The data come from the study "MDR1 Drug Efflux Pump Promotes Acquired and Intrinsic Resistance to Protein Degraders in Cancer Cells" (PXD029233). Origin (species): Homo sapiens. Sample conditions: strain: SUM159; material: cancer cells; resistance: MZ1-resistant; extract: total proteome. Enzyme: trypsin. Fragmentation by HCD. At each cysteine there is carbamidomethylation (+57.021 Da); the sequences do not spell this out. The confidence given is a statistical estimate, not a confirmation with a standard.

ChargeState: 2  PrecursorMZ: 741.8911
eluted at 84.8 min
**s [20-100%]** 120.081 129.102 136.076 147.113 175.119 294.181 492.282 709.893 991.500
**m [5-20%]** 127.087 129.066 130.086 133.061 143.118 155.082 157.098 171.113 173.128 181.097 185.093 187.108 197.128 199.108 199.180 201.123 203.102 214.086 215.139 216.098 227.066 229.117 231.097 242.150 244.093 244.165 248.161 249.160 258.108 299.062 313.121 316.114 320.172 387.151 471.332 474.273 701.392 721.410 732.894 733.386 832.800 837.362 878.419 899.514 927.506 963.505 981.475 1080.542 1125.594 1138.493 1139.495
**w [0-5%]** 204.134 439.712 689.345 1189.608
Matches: {"RYPLSGM(ox)GLPTFK": "strong"}
Share of listed intensity explained: 48% | Bonds covered: 5 of 12 | Source protein: Alkyldihydroxyacetonephosphate synthase, peroxisomal (AGPS, O00116) | Protein positions: 117-129 | Protein's organism: Homo sapiens | Neutral mass: 1481.768 Da | Order not shown by the fragments: R1-Y2, P3-G8, P10-T11
Fragment ions: {"parent-CH4SO^2": 709.893, "y1-H2O": 129.102, "y1": 147.113, "y4": 492.282, "imm F": 120.081, "b9": 991.500, "imm Y": 136.076, "y2": 294.181, "y1-NH3": 130.086, "b9-CH4SO": 927.506, "a9": 963.505, "parent-NH3^2": 733.386, "y4-H2O": 474.273, "b8": 878.419, "b2": 320.172, "b8^2": 439.712, "b11": 1189.608}